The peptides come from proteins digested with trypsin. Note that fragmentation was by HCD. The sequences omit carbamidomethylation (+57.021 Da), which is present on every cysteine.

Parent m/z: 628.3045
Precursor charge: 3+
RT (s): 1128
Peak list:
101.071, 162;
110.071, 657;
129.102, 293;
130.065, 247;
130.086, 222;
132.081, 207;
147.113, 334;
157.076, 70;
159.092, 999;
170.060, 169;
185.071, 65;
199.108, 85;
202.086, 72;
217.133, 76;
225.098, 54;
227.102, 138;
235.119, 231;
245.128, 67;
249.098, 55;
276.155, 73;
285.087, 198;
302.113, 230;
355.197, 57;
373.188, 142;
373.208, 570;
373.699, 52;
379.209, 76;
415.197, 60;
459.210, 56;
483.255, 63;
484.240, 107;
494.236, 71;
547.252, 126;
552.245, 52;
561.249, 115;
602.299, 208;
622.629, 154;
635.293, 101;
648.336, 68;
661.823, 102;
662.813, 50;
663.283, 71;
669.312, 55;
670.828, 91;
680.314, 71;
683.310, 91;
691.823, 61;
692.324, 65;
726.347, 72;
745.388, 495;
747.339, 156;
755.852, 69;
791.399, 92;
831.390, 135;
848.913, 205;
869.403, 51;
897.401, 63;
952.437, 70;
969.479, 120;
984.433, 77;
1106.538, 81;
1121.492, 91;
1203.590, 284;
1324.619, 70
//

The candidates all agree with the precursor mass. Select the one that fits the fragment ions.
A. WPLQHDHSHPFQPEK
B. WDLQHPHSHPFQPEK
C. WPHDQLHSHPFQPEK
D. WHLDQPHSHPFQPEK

WDLQHPHSHPFQPEK, labeled B.

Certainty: 99%
Annotated peaks:
m/z 159.092: imm. W
m/z 110.071: imm. H
m/z 373.208: y3
m/z 745.388: y6
m/z 147.113: y1
m/z 129.102: y1-H2O
m/z 1203.590: y10
m/z 235.119: int HP
m/z 302.113: b2
m/z 130.086: y1-NH3
m/z 602.299: y10 2+
m/z 848.913: y14 2+
m/z 101.071: imm. Q
m/z 747.339: b12-NH3 2+
m/z 622.629: parent-NH3 3+
m/z 373.188: int PFQ
m/z 227.102: int PE
m/z 969.479: y8
m/z 561.249: b9-NH3 2+
m/z 484.240: y4-NH3
m/z 661.823: y11-H2O 2+
m/z 791.399: y13 2+
m/z 683.310: b11-NH3 2+
m/z 1121.492: b9-NH3
m/z 670.828: y11 2+
m/z 199.108: int PE-CO
m/z 1106.538: y9
m/z 984.433: b8-NH3
m/z 217.133: int PF-CO
m/z 379.209: int LQH
m/z 276.155: y2
m/z 726.347: y12-NH3 2+
m/z 494.236: int DLQH
m/z 680.314: b5
m/z 663.283: b5-NH3
m/z 755.852: b12 2+
m/z 648.336: y5
m/z 245.128: int PF
m/z 692.324: b11 2+ 13C
m/z 483.255: y4-H2O
m/z 897.401: b7-NH3
m/z 691.823: b11 2+
m/z 415.197: b3
m/z 355.197: y3-H2O
m/z 459.210: int HPHS
m/z 225.098: int HS